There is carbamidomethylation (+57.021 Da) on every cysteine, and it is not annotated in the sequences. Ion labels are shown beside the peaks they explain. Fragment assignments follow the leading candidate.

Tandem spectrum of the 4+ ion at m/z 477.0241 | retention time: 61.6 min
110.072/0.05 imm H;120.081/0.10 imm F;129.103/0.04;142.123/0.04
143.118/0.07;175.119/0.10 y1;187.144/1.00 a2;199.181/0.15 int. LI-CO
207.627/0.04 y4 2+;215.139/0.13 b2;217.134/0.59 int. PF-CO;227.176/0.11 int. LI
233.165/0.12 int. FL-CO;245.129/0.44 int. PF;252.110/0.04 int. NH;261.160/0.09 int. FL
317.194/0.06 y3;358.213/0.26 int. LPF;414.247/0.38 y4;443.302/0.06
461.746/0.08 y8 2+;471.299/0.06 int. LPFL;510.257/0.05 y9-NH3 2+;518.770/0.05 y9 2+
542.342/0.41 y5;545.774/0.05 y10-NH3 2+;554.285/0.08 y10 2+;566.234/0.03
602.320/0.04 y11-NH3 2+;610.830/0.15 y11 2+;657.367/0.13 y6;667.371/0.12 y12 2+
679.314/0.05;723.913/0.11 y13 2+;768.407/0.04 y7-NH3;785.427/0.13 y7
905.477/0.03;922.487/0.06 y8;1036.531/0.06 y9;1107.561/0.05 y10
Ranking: {"TLPFLILANHQDKPAAR": "near certain"}
Modified residues: none; Precursor error: +2.1 ppm; Intensity explained: 94%; Order taken from the database: T1-L2, P3-F4

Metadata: Organism: Homo sapiens. For these spectra the fragmentation method was HCD.